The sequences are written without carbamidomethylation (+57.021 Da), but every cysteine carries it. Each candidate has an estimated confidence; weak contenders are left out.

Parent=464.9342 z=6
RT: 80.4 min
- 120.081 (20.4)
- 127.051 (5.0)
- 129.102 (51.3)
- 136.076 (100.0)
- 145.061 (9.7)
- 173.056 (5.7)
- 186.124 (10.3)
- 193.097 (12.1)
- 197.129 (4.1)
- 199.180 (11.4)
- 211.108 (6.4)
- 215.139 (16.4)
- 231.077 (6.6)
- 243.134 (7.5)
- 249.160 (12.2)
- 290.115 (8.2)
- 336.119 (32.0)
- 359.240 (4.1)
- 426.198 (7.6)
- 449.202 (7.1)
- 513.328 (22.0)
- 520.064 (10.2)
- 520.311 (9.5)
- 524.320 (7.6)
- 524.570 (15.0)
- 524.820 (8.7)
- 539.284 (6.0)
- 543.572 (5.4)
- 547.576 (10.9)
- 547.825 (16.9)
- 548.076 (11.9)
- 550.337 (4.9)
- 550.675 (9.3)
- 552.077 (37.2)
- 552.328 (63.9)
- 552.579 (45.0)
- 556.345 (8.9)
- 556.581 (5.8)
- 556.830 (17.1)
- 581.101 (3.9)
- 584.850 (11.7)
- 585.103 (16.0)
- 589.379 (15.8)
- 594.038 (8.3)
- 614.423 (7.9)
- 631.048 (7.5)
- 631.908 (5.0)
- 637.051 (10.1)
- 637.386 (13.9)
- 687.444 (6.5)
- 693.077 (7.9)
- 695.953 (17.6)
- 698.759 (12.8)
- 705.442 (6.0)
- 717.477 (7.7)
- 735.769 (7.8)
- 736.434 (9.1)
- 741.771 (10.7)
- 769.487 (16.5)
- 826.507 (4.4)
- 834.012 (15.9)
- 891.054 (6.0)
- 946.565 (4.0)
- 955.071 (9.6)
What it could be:
* DGYILEGKELEFYLRKIKSKRAK (prob. 99%)
Elemental formula: C128H210N34O35; Theoretical neutral mass: 2783.5698 Da; Error: -3.0 ppm; Bond coverage: 13 of 22; Protein match: 40S ribosomal protein S8 (LOC113492881, A0A7E5VDL2); Residues: 186-208; Observed mass: 2783.562 Da
Labelled peaks:
- 120.081 (20.4) [imm F]
- 127.051 (5.0) [?]
- 129.102 (51.3) [y1-18]
- 136.076 (100.0) [imm Y]
- 145.061 (9.7) [a2]
- 173.056 (5.7) [b2]
- 186.124 (10.3) [?]
- 193.097 (12.1) [?]
- 197.129 (4.1) [y5^3+]
- 199.180 (11.4) [?]
- 211.108 (6.4) [?]
- 215.139 (16.4) [?]
- 231.077 (6.6) [?]
- 243.134 (7.5) [?]
- 249.160 (12.2) [?]
- 290.115 (8.2) [?]
- 336.119 (32.0) [b3]
- 359.240 (4.1) [y6^2+]
- 426.198 (7.6) [?]
- 449.202 (7.1) [b4]
- 513.328 (22.0) [y12^3+]
- 520.064 (10.2) [?]
- 520.311 (9.5) [?]
- 524.320 (7.6) [?]
- 524.570 (15.0) [?]
- 524.820 (8.7) [?]
- 539.284 (6.0) [?]
- 543.572 (5.4) [?]
- 547.576 (10.9) [?]
- 547.825 (16.9) [?]
- 548.076 (11.9) [?]
- 550.337 (4.9) [?]
- 550.675 (9.3) [?]
- 552.077 (37.2) [?]
- 552.328 (63.9) [?]
- 552.579 (45.0) [?]
- 556.345 (8.9) [y13^3+]
- 556.581 (5.8) [?]
- 556.830 (17.1) [?]
- 581.101 (3.9) [?]
- 584.850 (11.7) [?]
- 585.103 (16.0) [?]
- 589.379 (15.8) [y5]
- 594.038 (8.3) [y14^3+]
- 614.423 (7.9) [y10^2+]
- 631.048 (7.5) [?]
- 631.908 (5.0) [?]
- 637.051 (10.1) [y15^3+]
- 637.386 (13.9) [y15^3+ isotope]
- 687.444 (6.5) [y11-17^2+]
- 693.077 (7.9) [?]
- 695.953 (17.6) [y11^2+]
- 698.759 (12.8) [y17^3+]
- 705.442 (6.0) [?]
- 717.477 (7.7) [y6]
- 735.769 (7.8) [?]
- 736.434 (9.1) [?]
- 741.771 (10.7) [y18^3+]
- 769.487 (16.5) [y12^2+]
- 826.507 (4.4) [?]
- 834.012 (15.9) [y13^2+]
- 891.054 (6.0) [?]
- 946.565 (4.0) [y15-17^2+]
- 955.071 (9.6) [y15^2+]

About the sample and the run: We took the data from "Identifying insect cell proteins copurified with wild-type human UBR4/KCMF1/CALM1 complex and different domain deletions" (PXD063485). Derived from Trichoplusia ni. Sample details: strain: High Five cells; material: purified recombinant human UBR4/KCMF1/CALM1 complex with copurified insect proteins; extract: HisTrap affinity and size-exclusion purification. The digesting enzyme was Asp-N. Acquired on Orbitrap Exploris 480 with HCD.